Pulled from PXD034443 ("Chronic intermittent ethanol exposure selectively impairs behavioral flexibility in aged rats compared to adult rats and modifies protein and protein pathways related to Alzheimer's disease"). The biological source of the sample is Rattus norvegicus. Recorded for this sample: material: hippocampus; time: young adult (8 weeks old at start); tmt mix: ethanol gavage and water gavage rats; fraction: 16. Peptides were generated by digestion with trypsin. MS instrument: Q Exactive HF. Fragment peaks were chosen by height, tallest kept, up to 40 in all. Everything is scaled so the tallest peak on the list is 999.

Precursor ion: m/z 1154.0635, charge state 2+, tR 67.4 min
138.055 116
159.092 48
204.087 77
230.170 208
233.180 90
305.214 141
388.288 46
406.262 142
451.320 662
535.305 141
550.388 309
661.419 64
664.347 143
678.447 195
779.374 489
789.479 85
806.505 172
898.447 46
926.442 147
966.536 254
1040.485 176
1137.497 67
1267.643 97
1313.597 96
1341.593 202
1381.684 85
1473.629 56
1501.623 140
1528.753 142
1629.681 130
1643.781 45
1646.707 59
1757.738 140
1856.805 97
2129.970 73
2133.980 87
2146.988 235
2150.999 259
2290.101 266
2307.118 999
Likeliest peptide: [TMTpro]-TEEDFNDWC[Carbamidomethyl]QQVK[TMTpro]
Confidence: 0.99
Alternative assignments: none found
Modifications: a TMTpro tag on the N-terminus, carbamidomethylation on C9 and a TMTpro tag on K13
Calculated monoisotopic mass: 2306.1134 Da
Precursor error: -0.4 ppm
Matched intensity: 78%
From protein: Cysteine protease ATG4B (Atg4b, A0A0G2QC33)
Residues the ladder does not order: D7-W8
Matched peaks: precursor = 2307.118; y1 = 451.320; b4 = 779.374; y2 = 550.388; y5 = 966.536; b8 = 1341.593; y3 = 678.447; b6 = 1040.485; y4 = 806.505; b5 = 926.442; b3 = 664.347; y9 = 1528.753; b1 = 406.262; b2 = 535.305; tag ion = 305.214; b11 = 1757.738; b9 = 1501.623; b10 = 1629.681; y7 = 1267.643; b12 = 1856.805; a8 = 1313.597; y4-NH3 = 789.479; y8 = 1381.684; b7-H2O = 1137.497; y3-NH3 = 661.419; a9 = 1473.629; immonium W = 159.092; a5 = 898.447; y10 = 1643.781